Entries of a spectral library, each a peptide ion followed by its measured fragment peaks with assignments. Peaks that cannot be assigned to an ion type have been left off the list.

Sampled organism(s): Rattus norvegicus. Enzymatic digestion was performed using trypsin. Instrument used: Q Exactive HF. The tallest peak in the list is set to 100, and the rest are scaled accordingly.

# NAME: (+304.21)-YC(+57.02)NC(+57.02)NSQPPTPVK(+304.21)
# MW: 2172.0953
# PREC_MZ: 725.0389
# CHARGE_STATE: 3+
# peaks
* (171.113,4) [int PT-CO]
* (195.113,4) [int PP]
* (199.108,5) [int PT]
* (296.161,11) [int PPT]
* (305.215,8) [intact tag]
* (440.283,4) [a1]
* (451.320,29) [y1]
* (468.278,20) [b1]
* (550.389,7) [y2]
* (628.308,17) [b2]
* (647.441,74) [y3]
* (730.479,5) [y4-H2O]
* (742.352,22) [b3]
* (748.489,15) [y4]
* (845.542,25) [y5]
* (874.386,5) [a4]
* (902.382,16) [b4]
* (924.585,4) [y6-H2O]
* (942.595,100) [y6]
* (1016.424,11) [b5]
* (1085.445,6) [b6-H2O]
* (1103.458,19) [b6]
* (1203.520,9) [a7]
* (1213.497,9) [b7-H2O]
* (1231.516,18) [b7]
Confidence in the match: 99%